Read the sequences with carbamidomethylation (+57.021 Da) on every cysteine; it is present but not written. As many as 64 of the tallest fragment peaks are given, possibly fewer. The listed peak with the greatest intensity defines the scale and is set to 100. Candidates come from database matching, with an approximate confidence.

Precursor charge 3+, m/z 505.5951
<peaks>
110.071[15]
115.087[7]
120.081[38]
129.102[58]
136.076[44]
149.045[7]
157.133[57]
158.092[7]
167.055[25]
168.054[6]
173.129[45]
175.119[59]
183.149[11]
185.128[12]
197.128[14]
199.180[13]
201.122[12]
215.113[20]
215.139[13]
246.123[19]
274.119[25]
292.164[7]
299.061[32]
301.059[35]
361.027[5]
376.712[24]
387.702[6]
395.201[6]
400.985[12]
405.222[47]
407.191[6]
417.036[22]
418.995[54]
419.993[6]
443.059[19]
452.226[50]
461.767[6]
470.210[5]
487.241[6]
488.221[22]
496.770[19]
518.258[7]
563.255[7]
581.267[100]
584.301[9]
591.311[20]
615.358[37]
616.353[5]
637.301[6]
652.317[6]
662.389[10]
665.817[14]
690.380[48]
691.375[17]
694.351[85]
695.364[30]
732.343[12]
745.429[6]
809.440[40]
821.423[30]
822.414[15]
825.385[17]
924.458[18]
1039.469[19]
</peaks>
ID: ALYKDVMLENYR
Posterior probability: 0.99
Could also be: nothing close
PTMs: none
Elemental formula: C68H107N17O20S
Calculated monoisotopic mass: 1513.7599 Da
Bonds covered: 8 of 11
Observed mass: 1513.763 Da
Fragment annotation:
175.12 y1
452.23 y3
581.27 y4
694.35 y5
825.39 y6
924.46 y7
584.30 y9²⁺
665.82 y10²⁺
185.13 b2
591.31 b5
690.38 b6
821.42 b7
158.09 y1-NH3
563.26 y4-H2O
157.13 a2
662.39 a6
292.16 int YK
407.19 int YKD
136.08 immonium Y

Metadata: Derived from Homo sapiens. Digested with trypsin. The fragments were produced by HCD.